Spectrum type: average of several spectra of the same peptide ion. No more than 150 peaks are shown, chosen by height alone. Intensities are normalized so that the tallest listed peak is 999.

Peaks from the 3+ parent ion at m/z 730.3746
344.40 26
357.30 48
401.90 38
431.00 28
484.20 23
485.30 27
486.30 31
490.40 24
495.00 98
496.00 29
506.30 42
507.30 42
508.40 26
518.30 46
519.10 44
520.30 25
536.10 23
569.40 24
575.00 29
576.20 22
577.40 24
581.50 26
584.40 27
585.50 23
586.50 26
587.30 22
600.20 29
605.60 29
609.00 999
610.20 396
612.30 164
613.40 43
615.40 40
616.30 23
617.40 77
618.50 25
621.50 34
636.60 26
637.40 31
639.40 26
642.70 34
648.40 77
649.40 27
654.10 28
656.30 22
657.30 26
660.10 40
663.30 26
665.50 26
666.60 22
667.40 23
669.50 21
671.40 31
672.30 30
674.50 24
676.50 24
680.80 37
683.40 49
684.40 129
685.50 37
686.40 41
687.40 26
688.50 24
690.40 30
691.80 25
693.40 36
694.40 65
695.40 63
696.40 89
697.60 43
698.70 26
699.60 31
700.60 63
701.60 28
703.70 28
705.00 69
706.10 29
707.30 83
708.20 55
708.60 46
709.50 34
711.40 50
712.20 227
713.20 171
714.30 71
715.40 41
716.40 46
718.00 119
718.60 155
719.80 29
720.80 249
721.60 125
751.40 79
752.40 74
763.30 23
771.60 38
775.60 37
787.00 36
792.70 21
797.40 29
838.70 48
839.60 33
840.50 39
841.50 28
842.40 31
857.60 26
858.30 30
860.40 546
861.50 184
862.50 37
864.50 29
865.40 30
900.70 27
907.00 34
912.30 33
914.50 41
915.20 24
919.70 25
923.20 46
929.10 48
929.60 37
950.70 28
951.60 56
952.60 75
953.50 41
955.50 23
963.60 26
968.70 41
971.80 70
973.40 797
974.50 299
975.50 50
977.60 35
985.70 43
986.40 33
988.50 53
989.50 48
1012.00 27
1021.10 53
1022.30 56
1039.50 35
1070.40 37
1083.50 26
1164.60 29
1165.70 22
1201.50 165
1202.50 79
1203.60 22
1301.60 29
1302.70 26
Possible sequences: {"VFDVRPGSDPMKPDATMVVK": "99%"}
Formula: C96H157N25O29S2 | Intensity explained: 35% | Bond coverage: 4 of 19 | Protein's organism: Rattus norvegicus | Residues whose order the peaks leave open: V1-D9, P10-M11, D14-K20
What each peak is: 763.30 [y7]; 860.40 [y8]; 988.50 [y9]; 495.00 [y9^2]; 609.00 [y11^2]; 973.40 [b9]; 1201.50 [b11]; 696.40 [b6-H2O]; 697.60 [b6-H2O isotope]; 861.50 [y8 isotope]; 974.50 [b9 isotope]; 1202.50 [b11 isotope]

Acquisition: Sample organism: Rattus norvegicus. Fragmentation type: CID. MS2 resolution: low (0.5 m/z tolerance).